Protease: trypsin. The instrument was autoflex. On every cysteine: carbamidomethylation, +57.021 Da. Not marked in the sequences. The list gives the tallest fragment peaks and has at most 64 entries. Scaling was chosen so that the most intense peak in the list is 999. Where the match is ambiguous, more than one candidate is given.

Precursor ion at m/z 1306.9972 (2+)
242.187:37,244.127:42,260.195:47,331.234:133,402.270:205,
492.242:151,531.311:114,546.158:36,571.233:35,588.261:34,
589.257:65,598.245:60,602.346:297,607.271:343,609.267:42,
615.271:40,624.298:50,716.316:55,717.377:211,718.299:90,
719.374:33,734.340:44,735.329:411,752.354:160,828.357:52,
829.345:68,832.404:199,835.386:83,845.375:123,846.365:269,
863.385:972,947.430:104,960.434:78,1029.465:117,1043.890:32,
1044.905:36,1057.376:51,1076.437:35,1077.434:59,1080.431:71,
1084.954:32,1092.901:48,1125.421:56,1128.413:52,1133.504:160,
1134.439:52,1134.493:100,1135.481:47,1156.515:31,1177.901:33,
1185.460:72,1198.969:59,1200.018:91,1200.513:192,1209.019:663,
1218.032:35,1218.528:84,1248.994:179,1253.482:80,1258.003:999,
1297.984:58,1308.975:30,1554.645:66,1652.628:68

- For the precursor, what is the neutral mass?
  Computed: 2611.980 Da. Method: (m/z − 1.00728) × 2.

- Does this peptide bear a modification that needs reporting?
  Yes. What should be reported: phosphorylation on S9 and phosphorylation on S11.

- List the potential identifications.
  1. FTDKDQQPS[+79.9663]GS[+79.9663]EGEDDDAEAALK | 0.99

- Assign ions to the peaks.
  - 242.19: y2-H2O
- 244.13: internal DK
- 260.20: y2
- 331.23: y3
- 402.27: y4
- 492.24: b4
- 531.31: y5
- 589.26: b5-H2O
- 602.35: y6
- 607.27: b5
- 717.38: y7
- 718.30: b6-NH3
- 735.33: b6
- 832.40: y8
- 835.39: a7
- 845.38: b7-H2O
- 846.37: b7-NH3
- 863.39: b7
- 947.43: y9
- 960.43: b8
- 1029.47: b9-H3PO4
- 1057.38: b19-H3PO4 2+
- 1076.44: y20-H3PO4 2+
- 1092.90: b20-H3PO4 2+
- 1125.42: y20 2+
- 1128.41: b21-H3PO4 2+
- 1133.50: y11
- 1253.48: b11-H3PO4
- 1258.00: precursor-H3PO4 2+
- 1297.98: precursor-H2O 2+
- 1652.63: y16-H3PO4

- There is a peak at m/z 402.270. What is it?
  m/z 402.270 is labelled y4, which refers to the last 4 residues (AALK), charge 1+.